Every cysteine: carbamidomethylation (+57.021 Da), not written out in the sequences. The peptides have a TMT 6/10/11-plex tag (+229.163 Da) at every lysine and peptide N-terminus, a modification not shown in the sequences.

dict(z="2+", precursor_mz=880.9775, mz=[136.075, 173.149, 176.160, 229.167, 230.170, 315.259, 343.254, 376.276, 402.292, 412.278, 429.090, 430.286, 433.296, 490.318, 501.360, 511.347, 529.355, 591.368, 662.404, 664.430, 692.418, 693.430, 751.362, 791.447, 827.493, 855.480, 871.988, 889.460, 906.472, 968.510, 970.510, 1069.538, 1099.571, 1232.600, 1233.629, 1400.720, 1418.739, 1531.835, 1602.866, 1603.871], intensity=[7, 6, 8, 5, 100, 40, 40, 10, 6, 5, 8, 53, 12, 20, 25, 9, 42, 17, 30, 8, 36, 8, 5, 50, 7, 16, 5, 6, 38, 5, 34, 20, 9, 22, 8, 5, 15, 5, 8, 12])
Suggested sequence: ISVYYN[Deamidated]EATGGK
Confidence in the match: confident, 99%
Runners-up: none
Elemental formula: C74[13C]8H127N15[15N]2O25
Calculated mass: 1759.9398 Da
Precursor error: +0.4 ppm
Matched intensity: 83%
Bond coverage: 11 of 11
Source protein: Tubulin beta-5 chain (Tubb5, P69897)
Taxon: Rattus norvegicus
Observed mass: 1759.940 Da
Order taken from the database: none
Annotated peaks: 376.276 is y1 +K | 433.296 is y2 +G | 490.318 is y3 +G | 591.368 is y4 +T | 662.404 is y5 +A | 791.447 is y6 +E | 906.472 is y7 +N[Deamidated] | 1069.538 is y8 +Y | 1232.600 is y9 +Y | 343.254 is b1 +I | 430.286 is b2 +S | 529.355 is b3 +V | 692.418 is b4 +Y | 855.480 is b5 +Y | 970.510 is b6 +N[Deamidated] | 412.278 is b2-18 | 511.347 is b3-18 | 315.259 is a1 | 402.292 is a2 | 501.360 is a3 | 136.075 is imm(Y) | 230.170 is tag ion

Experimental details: organism=Rattus norvegicus. Sample details: strain: INS-1E; material: cell lysate; medium: Krebs-Ringer bicarbonate HEPES buffer; multiplexed conditions: high glucose 16.7 mM and low glucose 2.5 mM at 5, 30 and 60 min. The protease used was trypsin. Tandem mass spectra were obtained on LTQ Orbitrap Elite.